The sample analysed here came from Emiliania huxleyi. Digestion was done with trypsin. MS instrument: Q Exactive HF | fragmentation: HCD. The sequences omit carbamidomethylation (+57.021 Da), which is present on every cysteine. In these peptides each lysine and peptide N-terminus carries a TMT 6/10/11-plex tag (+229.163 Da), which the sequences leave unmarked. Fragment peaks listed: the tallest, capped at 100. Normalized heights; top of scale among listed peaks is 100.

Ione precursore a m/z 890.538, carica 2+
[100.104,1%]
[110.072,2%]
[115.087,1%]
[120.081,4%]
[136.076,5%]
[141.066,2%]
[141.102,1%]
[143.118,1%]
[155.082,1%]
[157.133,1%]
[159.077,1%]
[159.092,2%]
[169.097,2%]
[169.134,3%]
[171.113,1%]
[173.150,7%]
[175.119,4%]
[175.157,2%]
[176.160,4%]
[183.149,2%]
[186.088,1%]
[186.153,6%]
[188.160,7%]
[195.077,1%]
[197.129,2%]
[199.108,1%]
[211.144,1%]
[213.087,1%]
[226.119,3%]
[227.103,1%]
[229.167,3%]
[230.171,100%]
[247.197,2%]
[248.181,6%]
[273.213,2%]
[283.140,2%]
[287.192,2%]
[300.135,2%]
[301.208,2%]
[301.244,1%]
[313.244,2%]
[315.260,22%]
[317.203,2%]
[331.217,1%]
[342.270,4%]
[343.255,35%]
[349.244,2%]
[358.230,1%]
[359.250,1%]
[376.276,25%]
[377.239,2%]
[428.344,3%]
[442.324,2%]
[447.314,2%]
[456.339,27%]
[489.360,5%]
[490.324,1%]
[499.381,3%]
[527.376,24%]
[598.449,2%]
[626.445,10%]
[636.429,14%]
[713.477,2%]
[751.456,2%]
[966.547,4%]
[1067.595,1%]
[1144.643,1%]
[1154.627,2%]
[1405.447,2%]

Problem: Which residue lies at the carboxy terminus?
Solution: Lysine (K).

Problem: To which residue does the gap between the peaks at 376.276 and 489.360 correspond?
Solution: Peak-to-peak difference 113.084; matches leucine or isoleucine (L/I), residue mass 113.084.

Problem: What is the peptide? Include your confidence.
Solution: ILAVSTGSADFLK [almost certain]

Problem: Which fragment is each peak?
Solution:
imm. F 120.081
int. TG-H2O 141.066
int. AV-CO 143.118
int. TG 159.077
int. AV 171.113
intact tag 230.171
a1 315.260
b1 343.255
y1-NH3 359.250
y1 376.276
a2 428.344
b2 456.339
y2 489.360
a3 499.381
b3 527.376
a4 598.449
b4 626.445
y3 636.429
b5 713.477
y4 751.456
y7 966.547
y8 1067.595
b10 1144.643
y9 1154.627

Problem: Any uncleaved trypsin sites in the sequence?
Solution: Missed sites: 0.

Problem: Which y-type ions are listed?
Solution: y1, y2, y3, y4, y7, y8 and y9.

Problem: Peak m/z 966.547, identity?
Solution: Ion y7 is the peak at m/z 966.547: the last 7 residues (GSADFLK), charge 1+.